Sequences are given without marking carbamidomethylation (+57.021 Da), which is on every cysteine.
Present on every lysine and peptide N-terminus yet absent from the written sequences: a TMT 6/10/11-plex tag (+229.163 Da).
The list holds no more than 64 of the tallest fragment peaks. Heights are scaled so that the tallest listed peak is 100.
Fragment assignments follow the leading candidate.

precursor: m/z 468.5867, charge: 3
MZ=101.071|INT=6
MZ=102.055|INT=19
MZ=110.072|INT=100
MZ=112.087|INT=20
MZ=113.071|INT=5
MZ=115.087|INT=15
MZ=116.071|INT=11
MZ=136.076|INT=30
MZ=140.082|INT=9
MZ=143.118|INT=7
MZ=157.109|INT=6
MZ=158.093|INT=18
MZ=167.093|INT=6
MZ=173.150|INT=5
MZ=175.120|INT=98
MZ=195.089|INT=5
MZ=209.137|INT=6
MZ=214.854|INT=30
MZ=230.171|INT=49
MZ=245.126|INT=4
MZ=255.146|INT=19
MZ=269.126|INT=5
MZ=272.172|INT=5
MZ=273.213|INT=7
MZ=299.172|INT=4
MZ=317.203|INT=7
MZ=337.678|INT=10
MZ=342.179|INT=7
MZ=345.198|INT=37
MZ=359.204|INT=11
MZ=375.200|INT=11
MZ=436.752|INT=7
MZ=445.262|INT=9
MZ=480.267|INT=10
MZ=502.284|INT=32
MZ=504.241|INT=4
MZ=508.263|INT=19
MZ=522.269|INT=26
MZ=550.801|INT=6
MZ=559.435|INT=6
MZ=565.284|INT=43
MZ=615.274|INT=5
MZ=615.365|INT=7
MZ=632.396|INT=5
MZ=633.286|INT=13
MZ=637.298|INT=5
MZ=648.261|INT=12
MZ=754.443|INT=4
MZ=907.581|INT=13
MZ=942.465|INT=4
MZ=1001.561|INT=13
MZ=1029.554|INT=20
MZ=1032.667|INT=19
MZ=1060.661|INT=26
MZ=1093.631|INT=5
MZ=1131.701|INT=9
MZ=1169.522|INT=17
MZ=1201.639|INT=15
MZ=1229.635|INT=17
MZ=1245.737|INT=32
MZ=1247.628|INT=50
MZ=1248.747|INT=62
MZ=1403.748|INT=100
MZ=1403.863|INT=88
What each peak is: [(101.07, "imm Q"), (102.06, "imm E"), (112.09, "imm R-NH3"), (157.11, "y1-H2O+"), (158.09, "y1-NH3+"), (175.12, "y1+"), (230.17, "whole tag"), (299.17, "int(QGL)"), (317.20, "b1+"), (375.20, "y3+"), (445.26, "b2+"), (502.28, "b3+"), (504.24, "y4+"), (550.80, "b8++"), (615.27, "y5-H2O+"), (615.37, "b4+"), (633.29, "y5+"), (754.44, "b5-NH3+"), (942.47, "y8-NH3+"), (1001.56, "a7+"), (1029.55, "b7+"), (1201.64, "a9+"), (1229.64, "b9+"), (1403.75, "parent+")]
Candidate sequences: {"SQGLREEAER": 0.99}
Molecular formula: C54[13C]4H99N18[15N]O21
Explained intensity: 38%
Backbone bonds with an ion: 9 of 9
Protein match: Huntingtin-interacting protein 1-related protein (HIP1R, O75146)
Location: 429-438
Species: Homo sapiens
Precursor neutral mass: 1402.738 Da
Order not fixed by the main ion series: none

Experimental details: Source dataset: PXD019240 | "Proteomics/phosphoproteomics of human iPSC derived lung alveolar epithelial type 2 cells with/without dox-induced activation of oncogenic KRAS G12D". Sample species: Homo sapiens. Sample details: strain: iPSC line with NKX2-1 GFP and SFTPC tdTomato reporters; material: iPSC-derived alveolar epithelial type 2 cells; genotype: doxycycline-inducible KRAS G12D in AAVS1; extract: whole proteome; tmt mix: doxycycline vs vehicle. Digestion enzyme: trypsin. Mass spectrometer: Q Exactive HF-X. Processing: isotope clusters collapsed and converted to charge 1; other peaks left as measured.